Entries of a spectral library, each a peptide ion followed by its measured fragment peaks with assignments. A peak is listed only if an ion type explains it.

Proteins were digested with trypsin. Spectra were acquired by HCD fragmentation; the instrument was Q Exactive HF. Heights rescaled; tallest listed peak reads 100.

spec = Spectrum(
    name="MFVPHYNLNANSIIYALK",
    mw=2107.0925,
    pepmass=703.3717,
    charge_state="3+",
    moz=[120.081,129.102,130.086,136.076,147.113,157.133,173.128,185.129,186.087,197.128,199.180,200.139,201.123,227.175,228.134,235.120,251.121,260.197,277.155,279.116,331.234,348.193,494.298,512.223,607.384,625.306,720.473,739.353,807.503,857.458,865.964,889.402,921.547,992.585,1002.489,1106.626],
    rel=[100,42,21,75,42,11,11,10,13,11,16,11,14,12,14,34,88,23,9,50,18,11,27,15,30,12,12,16,20,12,12,12,18,11,14,10],
    assignment=["immonium F","y1-H2O","y1-NH3","immonium Y","y1","int(AL-CO)","int(SI-CO)","int(AL)","int(NA)","int(VP)","int(II-CO)","int(NL-CO)","int(SI)","int(II)","int(NL)","int(PH)","a2","y2","int(IY)","b2","y3","int(IYA)","y4","int(PHYN)","y5","int(PHYNL)","y6","int(PHYNLN)","y7","y15-NH3 2+","y15 2+","b7","y8","y9","b8","y10"]
)
Estimated probability: 0.99